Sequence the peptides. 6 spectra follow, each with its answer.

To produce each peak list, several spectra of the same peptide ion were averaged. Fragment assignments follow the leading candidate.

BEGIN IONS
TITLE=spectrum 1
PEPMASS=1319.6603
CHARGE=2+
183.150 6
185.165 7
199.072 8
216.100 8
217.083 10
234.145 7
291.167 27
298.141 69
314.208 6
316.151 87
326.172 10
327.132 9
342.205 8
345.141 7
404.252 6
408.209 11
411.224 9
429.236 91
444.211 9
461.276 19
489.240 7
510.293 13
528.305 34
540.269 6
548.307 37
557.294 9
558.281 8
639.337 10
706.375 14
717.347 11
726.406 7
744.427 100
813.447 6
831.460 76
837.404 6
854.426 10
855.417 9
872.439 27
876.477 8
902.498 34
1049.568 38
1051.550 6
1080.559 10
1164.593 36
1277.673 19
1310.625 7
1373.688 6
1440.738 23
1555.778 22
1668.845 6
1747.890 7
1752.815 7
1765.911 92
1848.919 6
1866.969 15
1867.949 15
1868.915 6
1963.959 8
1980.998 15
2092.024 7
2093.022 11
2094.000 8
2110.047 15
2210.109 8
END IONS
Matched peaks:
- 234.145: y2
- 291.167: y3
- 404.252: y4
- 461.276: y5
- 548.307: y6
- 744.427: y8
- 831.460: y9
- 902.498: y10
- 1049.568: y11
- 1164.593: y12
- 1277.673: y13
- 639.337: y13(2+)
- 1440.738: y14
- 1555.778: y15
- 1668.845: y16
- 1765.911: y17
- 1866.969: y18
- 2210.109: y21
- 217.083: b2
- 316.151: b3
- 429.236: b4
- 528.305: b5
- 813.447: y9-18
- 1747.890: y17-18
- 1963.959: y19-18
- 2093.022: y20-18
- 2094.000: y20-17
- 199.072: b2-18
- 298.141: b3-18
- 411.224: b4-18
- 510.293: b5-18
- 855.417: b8-18
- 314.208: TVL internal
- 326.172: PID internal
- 342.205: LVE internal
- 489.240: PIDY internal
- 717.347: PIDYLD internal
- 1867.949: y18 isotope
Possible identities:
#1 DTVLVEN[Deamidated]TPIDYLDFASPVSGLGSK (0.99)

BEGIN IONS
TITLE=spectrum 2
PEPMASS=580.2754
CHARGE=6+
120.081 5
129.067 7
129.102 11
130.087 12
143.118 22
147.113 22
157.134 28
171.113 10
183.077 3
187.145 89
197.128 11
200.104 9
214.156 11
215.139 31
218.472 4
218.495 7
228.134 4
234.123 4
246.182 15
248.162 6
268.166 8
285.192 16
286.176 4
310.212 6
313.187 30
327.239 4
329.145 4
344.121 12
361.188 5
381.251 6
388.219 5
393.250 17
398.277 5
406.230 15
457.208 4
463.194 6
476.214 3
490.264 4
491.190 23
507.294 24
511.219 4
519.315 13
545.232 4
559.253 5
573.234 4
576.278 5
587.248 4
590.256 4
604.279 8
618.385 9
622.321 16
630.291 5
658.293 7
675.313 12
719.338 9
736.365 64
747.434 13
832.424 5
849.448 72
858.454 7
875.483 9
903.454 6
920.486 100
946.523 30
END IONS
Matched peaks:
- 147.113: y1
- 246.182: y2
- 393.250: y3
- 197.128: y3(2+)
- 507.294: y4
- 622.321: y5
- 736.365: y6
- 849.448: y7
- 920.486: y8
- 129.102: y1-18
- 130.087: y1-17
- 490.264: y4-17
- 719.338: y6-17
- 832.424: y7-17
- 903.454: y8-17
- 129.067: AG internal
- 143.118: GI-28 internal
- 171.113: GI internal
- 228.134: LN internal
- 268.166: VVS-18 internal
- 286.176: VVS internal
- 313.187: AGIA internal
- 344.121: NDN internal
- 361.188: NFV internal
- 457.208: LNDN internal
- 476.214: DNFV internal
- 491.190: NDNF internal
- 120.081: imm(F)
Possible identities:
#1 EDDVVSTDFNGEVC[Carbamidomethyl]TSVFDAKAGIALNDNFVK (0.90)

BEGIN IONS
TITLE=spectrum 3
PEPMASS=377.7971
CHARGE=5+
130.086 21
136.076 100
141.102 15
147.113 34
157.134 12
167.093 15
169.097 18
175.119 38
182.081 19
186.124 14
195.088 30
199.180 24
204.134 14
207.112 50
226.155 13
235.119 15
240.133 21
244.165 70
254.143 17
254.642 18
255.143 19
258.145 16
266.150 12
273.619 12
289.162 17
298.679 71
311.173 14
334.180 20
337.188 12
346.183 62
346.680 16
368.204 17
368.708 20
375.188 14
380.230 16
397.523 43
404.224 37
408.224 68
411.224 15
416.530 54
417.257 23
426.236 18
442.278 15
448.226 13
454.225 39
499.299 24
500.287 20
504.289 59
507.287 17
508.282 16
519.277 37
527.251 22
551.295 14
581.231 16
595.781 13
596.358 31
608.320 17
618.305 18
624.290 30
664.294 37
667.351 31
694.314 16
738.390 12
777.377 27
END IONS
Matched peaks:
- 175.119: y1
- 289.162: y2
- 417.257: y3
- 504.289: y4
- 667.351: y5
- 334.180: y5(2+)
- 738.390: y6
- 527.251: y9(2+)
- 595.781: y10(2+)
- 397.523: y10(3+)
- 624.290: y11(2+)
- 416.530: y11(3+)
- 454.225: y12(3+)
- 258.145: b2
- 426.236: b4
- 240.133: b2-18
- 337.188: b3-18
- 169.097: b3-18(2+)
- 408.224: b4-18
- 507.287: b5-18
- 508.282: b5-17
- 254.642: b5-17(2+)
- 167.093: GH-28 internal
- 195.088: GH internal
- 226.155: KP internal
- 136.076: imm(Y)
Possible identities:
#1 EKPAVLGHDEAAYSKNR (0.99)

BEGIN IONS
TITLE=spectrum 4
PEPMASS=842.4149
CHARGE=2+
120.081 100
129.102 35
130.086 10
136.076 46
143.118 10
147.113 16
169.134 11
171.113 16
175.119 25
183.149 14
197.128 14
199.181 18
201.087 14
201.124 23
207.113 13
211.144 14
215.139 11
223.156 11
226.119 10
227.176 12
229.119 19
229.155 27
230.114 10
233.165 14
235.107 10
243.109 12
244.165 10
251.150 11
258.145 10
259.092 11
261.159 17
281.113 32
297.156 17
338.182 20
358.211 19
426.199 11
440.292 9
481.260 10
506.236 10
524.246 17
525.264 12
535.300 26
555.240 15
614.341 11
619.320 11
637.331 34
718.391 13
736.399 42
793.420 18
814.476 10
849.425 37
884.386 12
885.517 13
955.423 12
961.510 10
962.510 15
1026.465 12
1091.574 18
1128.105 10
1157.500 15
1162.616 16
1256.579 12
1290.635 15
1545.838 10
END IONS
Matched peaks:
- 281.113: y2
- 524.246: b5
- 637.331: b6
- 736.399: b7
- 793.420: b8
- 961.510: b10
- 481.260: b10(2+)
- 1290.635: b13
- 506.236: b5-18
- 619.320: b6-18
- 718.391: b7-18
- 226.119: GPA internal
- 258.145: SVA internal
- 297.156: GPAA internal
- 120.081: imm(F)
Possible identities:
#1 EHSVALVGPAAEELFD (0.90)

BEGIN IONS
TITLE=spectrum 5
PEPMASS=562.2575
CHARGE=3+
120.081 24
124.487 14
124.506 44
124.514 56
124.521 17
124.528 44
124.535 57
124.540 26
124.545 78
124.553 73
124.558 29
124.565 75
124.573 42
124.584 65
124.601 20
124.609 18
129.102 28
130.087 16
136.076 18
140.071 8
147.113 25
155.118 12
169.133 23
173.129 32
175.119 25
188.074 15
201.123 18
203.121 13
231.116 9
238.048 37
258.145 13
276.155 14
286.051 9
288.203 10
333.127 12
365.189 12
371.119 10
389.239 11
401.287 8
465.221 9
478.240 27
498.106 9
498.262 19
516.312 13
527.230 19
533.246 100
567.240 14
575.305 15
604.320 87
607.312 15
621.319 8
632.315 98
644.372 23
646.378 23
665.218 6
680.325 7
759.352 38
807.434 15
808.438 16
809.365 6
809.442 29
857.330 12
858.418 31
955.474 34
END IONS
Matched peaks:
- 147.113: y1
- 276.155: y2
- 389.239: y3
- 575.305: y5
- 857.330: y7
- 527.230: y9(2+)
- 533.246: b4
- 632.315: b5
- 365.189: b6(2+)
- 129.102: y1-18
- 130.087: y1-17
- 258.145: y2-18
- 759.352: y7-98
- 858.418: y8-98
- 955.474: y9-98
- 478.240: y9-98(2+)
- 604.320: a5
- 665.218: PVS[Phospho]DAD internal
- 120.081: imm(F)
Possible identities:
#1 DRFNVPVS[Phospho]DADIEK (0.99)

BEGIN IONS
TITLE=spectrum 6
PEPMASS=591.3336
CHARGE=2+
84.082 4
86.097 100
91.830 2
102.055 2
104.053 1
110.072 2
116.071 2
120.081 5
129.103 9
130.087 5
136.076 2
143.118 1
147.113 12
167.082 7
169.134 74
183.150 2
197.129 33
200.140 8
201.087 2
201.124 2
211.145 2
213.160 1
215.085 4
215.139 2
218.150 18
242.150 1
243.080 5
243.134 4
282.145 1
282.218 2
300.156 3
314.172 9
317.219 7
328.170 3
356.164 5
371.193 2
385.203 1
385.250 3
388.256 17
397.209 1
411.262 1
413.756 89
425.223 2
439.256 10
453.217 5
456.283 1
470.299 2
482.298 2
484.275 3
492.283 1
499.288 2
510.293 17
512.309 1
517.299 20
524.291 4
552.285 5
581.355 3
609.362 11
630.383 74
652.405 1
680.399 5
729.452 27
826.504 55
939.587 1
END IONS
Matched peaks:
- 147.113: y1
- 218.150: y2
- 317.219: y3
- 388.256: y4
- 517.299: y5
- 630.383: y6
- 729.452: y7
- 826.504: y8
- 413.756: y8(2+)
- 939.587: y9
- 470.299: y9(2+)
- 243.080: b2
- 356.164: b3
- 453.217: b4
- 552.285: b5
- 129.103: y1-18
- 130.087: y1-17
- 200.140: y2-18
- 201.124: y2-17
- 499.288: y5-18
- 215.085: a2
- 328.170: a3
- 425.223: a4
- 524.291: a5
- 169.134: PV-28 internal
- 183.150: LP-28 internal
- 197.129: PV internal
- 201.087: EA internal
- 211.145: LP internal
- 213.160: VL internal
- 215.139: LE-28 internal
- 242.150: AVA internal
- 243.134: LE internal
- 282.145: EAV-18 internal
- 300.156: EAV internal
- 314.172: LEA internal
- 371.193: EAVA internal
- 439.256: PVLE internal
- 510.293: PVLEA internal
- 609.362: PVLEAV internal
- 84.082: imm(K-17)
- 86.097: imm(L/I)
- 102.055: imm(E)
- 104.053: imm(M)
Possible identities:
#1 E[Glu->pyro-Glu]MLPVLEAVAK (0.99)

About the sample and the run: Species of origin: Escherichia coli. Fragmentation was carried out by HCD.